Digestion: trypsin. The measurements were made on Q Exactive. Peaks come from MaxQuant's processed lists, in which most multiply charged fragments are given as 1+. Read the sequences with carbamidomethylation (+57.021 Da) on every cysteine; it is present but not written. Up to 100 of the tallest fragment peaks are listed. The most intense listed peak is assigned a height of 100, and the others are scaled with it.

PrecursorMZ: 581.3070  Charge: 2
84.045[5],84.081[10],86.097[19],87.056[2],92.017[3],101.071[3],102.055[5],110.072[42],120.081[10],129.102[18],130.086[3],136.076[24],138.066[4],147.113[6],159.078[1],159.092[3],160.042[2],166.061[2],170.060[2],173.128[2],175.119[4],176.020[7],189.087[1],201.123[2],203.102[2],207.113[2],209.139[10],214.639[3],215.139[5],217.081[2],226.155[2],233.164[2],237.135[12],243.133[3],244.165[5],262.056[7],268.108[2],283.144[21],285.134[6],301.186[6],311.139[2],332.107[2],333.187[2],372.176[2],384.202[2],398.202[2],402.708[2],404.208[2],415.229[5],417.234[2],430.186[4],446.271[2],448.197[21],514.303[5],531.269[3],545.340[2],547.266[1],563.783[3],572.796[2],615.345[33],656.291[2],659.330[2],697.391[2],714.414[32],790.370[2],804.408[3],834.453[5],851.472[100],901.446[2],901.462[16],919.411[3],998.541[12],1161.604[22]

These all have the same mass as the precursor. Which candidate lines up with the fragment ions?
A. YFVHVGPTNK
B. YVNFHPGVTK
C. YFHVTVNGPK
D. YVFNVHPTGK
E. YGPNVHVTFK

Choice C, YFHVTVNGPK. Matched fragment ions of the b and y series: 7 for A, 2 for B, 12 for C, 2 for D and 3 for E.

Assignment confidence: firm
Peak labels:
mz,ion
84.081,immonium K-NH3
87.056,immonium N
110.072,immonium H
120.081,immonium F
129.102,y1-H2O
130.086,y1-NH3
136.076,immonium Y
147.113,y1
173.128,internal VT-CO
201.123,internal VT
209.139,internal HV-CO
226.155,y2-H2O
237.135,internal HV
244.165,y2
283.144,a2
285.134,internal FH
301.186,y3
311.139,b2
384.202,internal FHV
398.202,y4-NH3
415.229,y4
417.234,y8-H2O++
430.186,b3-H2O
448.197,b3
514.303,y5
547.266,b4
572.796,precursor-NH3++
615.345,y6
697.391,y7-NH3
714.414,y7
834.453,y8-NH3
851.472,y8
998.541,y9
1161.604,precursor